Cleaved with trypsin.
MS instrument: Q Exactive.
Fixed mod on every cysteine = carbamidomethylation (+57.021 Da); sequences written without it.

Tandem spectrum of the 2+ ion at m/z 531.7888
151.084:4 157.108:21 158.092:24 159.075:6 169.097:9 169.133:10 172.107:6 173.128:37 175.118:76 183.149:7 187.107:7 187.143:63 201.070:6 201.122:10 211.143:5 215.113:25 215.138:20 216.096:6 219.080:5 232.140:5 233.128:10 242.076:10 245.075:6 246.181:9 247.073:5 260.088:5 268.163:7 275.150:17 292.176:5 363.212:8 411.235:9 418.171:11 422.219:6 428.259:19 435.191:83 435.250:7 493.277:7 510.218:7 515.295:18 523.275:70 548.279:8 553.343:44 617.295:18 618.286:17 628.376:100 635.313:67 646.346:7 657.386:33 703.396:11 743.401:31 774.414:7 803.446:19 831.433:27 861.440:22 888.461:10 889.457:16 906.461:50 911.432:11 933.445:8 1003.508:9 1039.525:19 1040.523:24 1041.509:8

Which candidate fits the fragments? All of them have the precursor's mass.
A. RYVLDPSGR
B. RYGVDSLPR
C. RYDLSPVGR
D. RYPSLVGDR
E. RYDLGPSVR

C, namely RYDLSPVGR. Per candidate, the matched b and y ions number 6 for A, 4 for B, 12 for C, 5 for D and 8 for E.

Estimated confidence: confident, 99%
Peak identities:
ion	m/z
y1	175.118
y2	232.140
y4	428.259
y5	515.295
y6	628.376
y7	743.401
y8	906.461
b3	435.191
b4	548.279
b5	635.313
b7	831.433
b8	888.461
y1-H2O	157.108
y1-NH3	158.092
y2-NH3	215.113
y4-NH3	411.235
b3-NH3	418.171
b5-H2O	617.295
b5-NH3	618.286
a2	292.176
p-NH3²⁺	523.275
internal-LS-CO	173.128
internal-LS	201.122